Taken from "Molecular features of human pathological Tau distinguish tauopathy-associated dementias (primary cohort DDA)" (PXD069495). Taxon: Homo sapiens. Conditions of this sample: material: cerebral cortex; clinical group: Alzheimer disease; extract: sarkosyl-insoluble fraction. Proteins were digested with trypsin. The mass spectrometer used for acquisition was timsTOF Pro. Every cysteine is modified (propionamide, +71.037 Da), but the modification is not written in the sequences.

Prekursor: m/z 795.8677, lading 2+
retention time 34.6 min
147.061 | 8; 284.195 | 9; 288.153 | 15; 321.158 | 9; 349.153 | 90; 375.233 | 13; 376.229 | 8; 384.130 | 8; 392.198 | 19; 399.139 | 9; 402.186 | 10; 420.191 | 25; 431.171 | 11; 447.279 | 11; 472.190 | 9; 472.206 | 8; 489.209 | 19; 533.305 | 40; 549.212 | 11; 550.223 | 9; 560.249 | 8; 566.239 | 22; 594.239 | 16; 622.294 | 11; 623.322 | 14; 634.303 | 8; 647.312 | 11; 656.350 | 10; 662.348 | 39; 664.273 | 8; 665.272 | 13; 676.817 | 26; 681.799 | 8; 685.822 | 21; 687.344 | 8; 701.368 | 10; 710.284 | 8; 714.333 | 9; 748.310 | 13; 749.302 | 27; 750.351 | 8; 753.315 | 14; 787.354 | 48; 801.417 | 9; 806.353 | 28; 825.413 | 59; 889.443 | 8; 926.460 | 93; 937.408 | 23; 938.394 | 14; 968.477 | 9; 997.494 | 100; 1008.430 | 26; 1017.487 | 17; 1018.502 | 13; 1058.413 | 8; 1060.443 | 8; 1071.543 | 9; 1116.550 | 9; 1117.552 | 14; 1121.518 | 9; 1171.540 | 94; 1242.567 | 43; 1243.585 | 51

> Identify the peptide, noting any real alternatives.
YGQACATYESASLR
Conf.: confident

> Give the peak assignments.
{"375.233": "y3", "533.305": "y5", "662.348": "y6", "825.413": "y7", "926.460": "y8", "997.494": "y9", "1171.540": "y10", "1242.567": "y11", "685.822": "y12++", "714.333": "y13++", "349.153": "b3", "420.191": "b4", "594.239": "b5", "665.272": "b6", "1058.413": "b9", "676.817": "y12-H2O++", "748.310": "b7-H2O", "749.302": "b7-NH3", "321.158": "a3", "566.239": "a5", "787.354": "p-NH3++", "431.171": "internal GQAC"}